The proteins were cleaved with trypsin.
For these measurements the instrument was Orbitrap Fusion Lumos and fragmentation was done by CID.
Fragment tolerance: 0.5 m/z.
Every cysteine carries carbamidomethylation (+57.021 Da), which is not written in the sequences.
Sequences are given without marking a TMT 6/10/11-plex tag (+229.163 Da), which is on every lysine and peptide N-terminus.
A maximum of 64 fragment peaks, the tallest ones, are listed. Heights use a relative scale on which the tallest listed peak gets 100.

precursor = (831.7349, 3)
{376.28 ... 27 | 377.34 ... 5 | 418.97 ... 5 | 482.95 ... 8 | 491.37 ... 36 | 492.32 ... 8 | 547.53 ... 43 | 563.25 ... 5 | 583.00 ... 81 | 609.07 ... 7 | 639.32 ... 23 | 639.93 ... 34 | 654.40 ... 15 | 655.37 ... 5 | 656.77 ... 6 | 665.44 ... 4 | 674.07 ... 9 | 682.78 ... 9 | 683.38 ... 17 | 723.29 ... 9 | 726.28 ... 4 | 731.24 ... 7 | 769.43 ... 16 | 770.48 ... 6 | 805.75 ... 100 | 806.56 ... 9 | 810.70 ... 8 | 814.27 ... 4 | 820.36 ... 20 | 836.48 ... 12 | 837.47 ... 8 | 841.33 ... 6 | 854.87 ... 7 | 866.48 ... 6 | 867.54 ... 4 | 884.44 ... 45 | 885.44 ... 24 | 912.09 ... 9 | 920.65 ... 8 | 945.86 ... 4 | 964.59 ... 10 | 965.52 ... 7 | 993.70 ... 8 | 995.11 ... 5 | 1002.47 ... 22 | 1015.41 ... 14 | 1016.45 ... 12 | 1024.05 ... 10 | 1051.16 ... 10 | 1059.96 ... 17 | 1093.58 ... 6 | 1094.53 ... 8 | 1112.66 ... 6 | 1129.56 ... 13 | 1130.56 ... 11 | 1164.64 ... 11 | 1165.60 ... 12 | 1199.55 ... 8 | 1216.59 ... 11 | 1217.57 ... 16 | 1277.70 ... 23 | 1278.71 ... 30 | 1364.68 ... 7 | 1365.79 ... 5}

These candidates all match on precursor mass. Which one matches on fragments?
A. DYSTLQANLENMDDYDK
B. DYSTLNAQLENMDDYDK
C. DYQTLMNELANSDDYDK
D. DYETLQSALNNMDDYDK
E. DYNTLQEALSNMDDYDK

E (DYNTLQEALSNMDDYDK). A count of matched b and y ions gives 9 for A, 9 for B, 6 for C, 9 for D and 18 for E.

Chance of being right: 99%
Peak assignments: 805.75 b12(2+) | 583.00 b8(2+) | 884.44 y5 | 547.53 b7(2+) | 491.37 y2 | 376.28 y1 | 885.44 y5 isotope | 1277.70 b9 | 639.32 b9(2+) | 1059.96 b16(2+) | 769.43 y4 | 654.40 y3 | 1015.41 y6 | 1129.56 y7 | 836.48 b5 | 1164.64 b8 | 1130.56 y7 isotope | 1216.59 y8 | 964.59 b6 | 682.78 b10(2+) | 674.07 b10-18(2+) | 723.29 b4 | 1199.55 y8-17 | 920.65 b14(2+) | 837.47 b5 isotope | 492.32 y2 isotope | 993.70 y15(2+) | 965.52 b6 isotope | 609.07 y8(2+) | 1364.68 b10 | 770.48 y4 isotope | 1093.58 b7 | 866.48 y5-18 | 377.34 y1 isotope | 655.37 y3 isotope | 1365.79 b10 isotope | 665.44 y9(2+) | 867.54 y5-18 isotope